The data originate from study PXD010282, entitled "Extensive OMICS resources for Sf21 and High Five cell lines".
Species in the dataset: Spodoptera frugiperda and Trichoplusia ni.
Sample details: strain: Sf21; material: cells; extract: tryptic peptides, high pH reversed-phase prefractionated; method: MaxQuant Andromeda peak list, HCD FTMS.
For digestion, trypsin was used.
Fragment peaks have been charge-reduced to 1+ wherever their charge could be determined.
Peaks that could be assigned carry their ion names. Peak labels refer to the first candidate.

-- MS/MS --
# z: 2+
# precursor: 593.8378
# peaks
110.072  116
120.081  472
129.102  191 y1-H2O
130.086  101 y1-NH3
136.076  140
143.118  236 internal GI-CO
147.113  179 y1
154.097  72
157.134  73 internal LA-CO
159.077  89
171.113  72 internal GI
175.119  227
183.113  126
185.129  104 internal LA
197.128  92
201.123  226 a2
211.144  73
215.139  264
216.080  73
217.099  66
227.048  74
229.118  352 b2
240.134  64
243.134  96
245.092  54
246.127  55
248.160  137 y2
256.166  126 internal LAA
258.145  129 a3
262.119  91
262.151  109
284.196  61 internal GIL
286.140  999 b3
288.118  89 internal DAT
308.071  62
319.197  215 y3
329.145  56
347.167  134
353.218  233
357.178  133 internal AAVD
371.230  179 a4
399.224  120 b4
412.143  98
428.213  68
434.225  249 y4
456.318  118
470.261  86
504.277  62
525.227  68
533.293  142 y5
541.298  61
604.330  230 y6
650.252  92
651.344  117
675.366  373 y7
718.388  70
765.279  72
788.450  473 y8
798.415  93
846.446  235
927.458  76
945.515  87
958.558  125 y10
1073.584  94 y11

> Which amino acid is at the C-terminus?
Lysine, written K.

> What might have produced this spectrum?
IDGILAAVDATK
Certainty: confident, 99%
Not ruled out: none

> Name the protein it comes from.
Protein disulfide-isomerase A5 isoform X1 (LOC118263327, A0A9R0EGA2, Spodoptera frugiperda), residues 331 to 342 (shared; other genes: 1).

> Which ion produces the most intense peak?
The ion b3 gives the peak at m/z 286.140; it corresponds to the first 3 residues (IDG), charge 1+.

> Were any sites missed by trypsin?
No missed cleavages.

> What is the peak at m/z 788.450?
m/z 788.450 is identified as y8, representing the last 8 residues (LAAVDATK), charge 1+.